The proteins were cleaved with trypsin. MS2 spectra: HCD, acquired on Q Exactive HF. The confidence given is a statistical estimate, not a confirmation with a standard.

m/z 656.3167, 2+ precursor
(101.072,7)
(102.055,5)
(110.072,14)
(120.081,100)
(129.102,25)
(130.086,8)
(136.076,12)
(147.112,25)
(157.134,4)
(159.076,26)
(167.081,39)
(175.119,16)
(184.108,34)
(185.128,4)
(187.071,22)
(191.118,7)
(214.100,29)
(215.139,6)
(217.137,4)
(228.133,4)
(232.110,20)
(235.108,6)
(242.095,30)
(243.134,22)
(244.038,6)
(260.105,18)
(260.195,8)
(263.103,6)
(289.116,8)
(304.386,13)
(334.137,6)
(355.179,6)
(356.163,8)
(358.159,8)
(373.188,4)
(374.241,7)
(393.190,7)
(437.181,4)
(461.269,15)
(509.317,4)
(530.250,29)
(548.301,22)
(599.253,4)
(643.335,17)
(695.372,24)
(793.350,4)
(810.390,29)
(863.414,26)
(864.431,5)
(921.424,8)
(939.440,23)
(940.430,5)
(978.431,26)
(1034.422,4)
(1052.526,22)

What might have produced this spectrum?
QMLEDFSSNLK
Confidence: near certain, 99%

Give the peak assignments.
120.081	imm(F)
242.095	b2-H2O
810.390	y7
147.112	y1
129.102	y1-H2O
695.372	y6
939.440	y8
1052.526	y9
243.134	internal LE
548.301	y5
232.110	a2
260.105	b2
461.269	y4
358.159	internal LED
921.424	y8-H2O
356.163	b3-NH3
130.086	y1-NH3
260.195	y2
374.241	y3
101.072	a1
355.179	b3-H2O
235.108	internal FS
263.103	internal DF
215.139	internal LE-CO
102.055	imm(E)
599.253	b5-H2O
228.133	internal NL
1034.422	b9-H2O
373.188	b3

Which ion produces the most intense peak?
m/z 120.081, ion imm(F), the immonium ion of phenylalanine.